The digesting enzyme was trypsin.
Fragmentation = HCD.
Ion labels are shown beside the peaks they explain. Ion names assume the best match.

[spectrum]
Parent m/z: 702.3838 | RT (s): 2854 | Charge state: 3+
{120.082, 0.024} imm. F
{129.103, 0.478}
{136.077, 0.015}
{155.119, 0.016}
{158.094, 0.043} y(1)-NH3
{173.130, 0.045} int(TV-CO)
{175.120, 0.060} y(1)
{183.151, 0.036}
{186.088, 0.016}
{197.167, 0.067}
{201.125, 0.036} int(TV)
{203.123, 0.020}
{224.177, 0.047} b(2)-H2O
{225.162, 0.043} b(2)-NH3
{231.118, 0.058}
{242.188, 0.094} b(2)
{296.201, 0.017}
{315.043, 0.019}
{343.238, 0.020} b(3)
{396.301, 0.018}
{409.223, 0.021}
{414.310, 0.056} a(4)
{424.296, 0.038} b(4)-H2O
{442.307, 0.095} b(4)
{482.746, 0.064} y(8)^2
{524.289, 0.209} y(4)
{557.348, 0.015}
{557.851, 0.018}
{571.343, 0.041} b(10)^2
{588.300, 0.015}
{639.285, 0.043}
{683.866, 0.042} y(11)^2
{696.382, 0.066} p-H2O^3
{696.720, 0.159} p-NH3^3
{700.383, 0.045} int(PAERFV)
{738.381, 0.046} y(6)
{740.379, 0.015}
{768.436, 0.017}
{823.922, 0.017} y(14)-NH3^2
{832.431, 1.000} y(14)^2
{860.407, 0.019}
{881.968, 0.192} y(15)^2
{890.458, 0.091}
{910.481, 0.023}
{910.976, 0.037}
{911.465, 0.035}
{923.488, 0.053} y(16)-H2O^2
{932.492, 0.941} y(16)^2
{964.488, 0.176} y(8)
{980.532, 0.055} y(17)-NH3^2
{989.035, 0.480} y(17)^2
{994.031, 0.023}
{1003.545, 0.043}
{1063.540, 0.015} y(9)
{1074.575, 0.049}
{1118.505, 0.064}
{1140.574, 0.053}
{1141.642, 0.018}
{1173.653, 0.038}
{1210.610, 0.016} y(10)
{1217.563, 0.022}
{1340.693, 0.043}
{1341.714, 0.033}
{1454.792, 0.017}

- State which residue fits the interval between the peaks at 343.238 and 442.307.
  The gap equals 99.069 and corresponds to valine (V), which has a residue mass of 99.068.

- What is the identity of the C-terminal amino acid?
  Arginine (R)

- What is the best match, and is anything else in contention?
  KLTVPAERFVPEVDTFTR
Posterior probability: 0.99

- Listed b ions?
  b2, b3, b4 and b10.

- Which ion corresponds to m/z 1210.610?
  Ion y(10) is the peak at m/z 1210.610: the last 10 residues (FVPEVDTFTR), charge 1+.

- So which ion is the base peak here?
  m/z: 832.431 | Ion: y(14)^2 | Description: the last 14 residues (PAERFVPEVDTFTR), charge 2+

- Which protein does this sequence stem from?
  Tektin-2 (TEKT2, Q9UIF3), residues 396 to 413.